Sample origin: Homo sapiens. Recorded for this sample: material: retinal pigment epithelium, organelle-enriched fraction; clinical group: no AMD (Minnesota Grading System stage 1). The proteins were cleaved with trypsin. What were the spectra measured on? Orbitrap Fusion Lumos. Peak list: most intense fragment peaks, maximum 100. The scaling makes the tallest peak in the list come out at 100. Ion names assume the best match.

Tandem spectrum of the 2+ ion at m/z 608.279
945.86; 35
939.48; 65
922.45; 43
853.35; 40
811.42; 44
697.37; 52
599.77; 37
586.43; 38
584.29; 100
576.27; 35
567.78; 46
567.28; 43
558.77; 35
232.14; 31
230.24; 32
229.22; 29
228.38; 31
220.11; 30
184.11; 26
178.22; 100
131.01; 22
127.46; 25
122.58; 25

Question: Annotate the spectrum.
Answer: 232.14 y2; 584.29 y5; 697.37 y6; 811.42 y7; 939.48 y8; 922.45 y8-NH3; 599.77 p-NH3 2+

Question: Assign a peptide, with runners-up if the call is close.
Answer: EM[Oxidation]QNLSQHGR
Match probability: 99%

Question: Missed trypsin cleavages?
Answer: None.

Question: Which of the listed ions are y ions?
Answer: y2, y5, y6, y7 and y8.

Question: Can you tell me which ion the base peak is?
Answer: The peak at m/z 584.29 belongs to y5, i.e. the last 5 residues (SQHGR), charge 1+.

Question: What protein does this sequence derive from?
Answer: Secretory carrier-associated membrane protein 1 (SCAMP1, O15126), residues 107 to 116.